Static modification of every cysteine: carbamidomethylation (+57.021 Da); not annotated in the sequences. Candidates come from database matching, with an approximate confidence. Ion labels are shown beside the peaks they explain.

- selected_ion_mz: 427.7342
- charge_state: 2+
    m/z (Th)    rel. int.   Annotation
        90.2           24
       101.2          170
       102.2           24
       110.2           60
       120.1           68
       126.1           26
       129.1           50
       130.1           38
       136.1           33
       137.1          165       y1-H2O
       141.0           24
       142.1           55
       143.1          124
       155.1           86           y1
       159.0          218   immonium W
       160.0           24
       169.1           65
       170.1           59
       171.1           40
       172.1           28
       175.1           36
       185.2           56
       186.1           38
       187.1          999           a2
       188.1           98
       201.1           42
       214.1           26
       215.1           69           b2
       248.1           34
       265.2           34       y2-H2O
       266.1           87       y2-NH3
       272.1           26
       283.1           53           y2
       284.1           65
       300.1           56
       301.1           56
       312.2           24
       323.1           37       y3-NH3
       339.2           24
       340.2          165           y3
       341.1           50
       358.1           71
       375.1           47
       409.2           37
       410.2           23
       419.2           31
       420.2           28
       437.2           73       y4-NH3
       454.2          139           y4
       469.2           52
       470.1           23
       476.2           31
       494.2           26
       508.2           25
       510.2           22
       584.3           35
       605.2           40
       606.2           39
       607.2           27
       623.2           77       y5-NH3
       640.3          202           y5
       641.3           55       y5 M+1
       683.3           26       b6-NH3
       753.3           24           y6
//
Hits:
1. TLWNGQK[Label:13C(6)15N(2)]: secure, 99%
Modifications: a heavy SILAC label on K7 | Calculated monoisotopic mass: 853.4538 Da | Precursor error: +0.1 ppm | Intensity explained: 54% | Bond coverage: 6 of 6 | Protein match: Adenylyl cyclase-associated protein 1 (CAP1, Q01518) | Precursor neutral mass: 853.454 Da | Residues whose order the peaks leave open: none

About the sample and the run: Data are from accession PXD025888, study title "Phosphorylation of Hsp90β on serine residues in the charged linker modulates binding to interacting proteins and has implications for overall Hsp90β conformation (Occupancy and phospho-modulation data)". The sample was sourced from Homo sapiens. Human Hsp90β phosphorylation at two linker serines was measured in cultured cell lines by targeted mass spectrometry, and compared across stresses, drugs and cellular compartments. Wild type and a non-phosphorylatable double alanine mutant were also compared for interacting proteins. Mass spectrometer used: Orbitrap Fusion. Low-resolution MS/MS; allow 0.5 m/z on fragment masses.